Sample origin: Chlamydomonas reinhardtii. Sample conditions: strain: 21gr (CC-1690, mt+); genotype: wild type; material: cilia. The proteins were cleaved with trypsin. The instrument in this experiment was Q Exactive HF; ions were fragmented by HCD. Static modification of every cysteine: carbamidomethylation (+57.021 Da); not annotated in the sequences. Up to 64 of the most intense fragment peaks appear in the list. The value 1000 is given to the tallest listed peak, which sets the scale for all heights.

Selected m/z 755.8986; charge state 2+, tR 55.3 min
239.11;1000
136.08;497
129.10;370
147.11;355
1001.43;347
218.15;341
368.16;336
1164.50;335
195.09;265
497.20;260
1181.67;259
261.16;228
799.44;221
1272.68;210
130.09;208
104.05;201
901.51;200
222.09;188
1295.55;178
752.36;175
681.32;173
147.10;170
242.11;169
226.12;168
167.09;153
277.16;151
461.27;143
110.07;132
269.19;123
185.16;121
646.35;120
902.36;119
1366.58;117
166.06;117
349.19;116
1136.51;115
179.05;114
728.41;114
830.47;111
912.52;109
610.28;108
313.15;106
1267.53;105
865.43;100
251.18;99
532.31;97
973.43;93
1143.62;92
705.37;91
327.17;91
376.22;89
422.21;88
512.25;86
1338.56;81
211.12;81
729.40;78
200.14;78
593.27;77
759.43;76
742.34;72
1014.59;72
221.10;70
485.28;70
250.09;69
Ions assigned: b2 (239.11); y1-H2O (129.10); y1 (147.11); b3 (368.16); b4 (497.20); y2 (261.16); y12 (1272.68); y1-NH3 (130.09); y9 (901.51); b7 (752.36); b6 (681.32); y4 (461.27); immonium H (110.07); y6 (646.35); y8 (830.47); b5 (610.28); b8 (865.43); y5 (532.31); y11 (1143.62); y13²⁺ (705.37); a2 (211.12); y7 (759.43); y10 (1014.59); b2-H2O (221.10)
First choice: THEELAAINASLNK, 99%
Modified residues: none; Precursor mass error: +2.6 ppm; Explained intensity: 44%; Bond coverage: 12 of 13; Protein match: AAA+ ATPase domain-containing protein (CHLRE_16g685450v5, A0A2K3CUR8); Position in protein: 756-769; Observed mass: 1509.783 Da; Residues the ladder does not order: S11-L12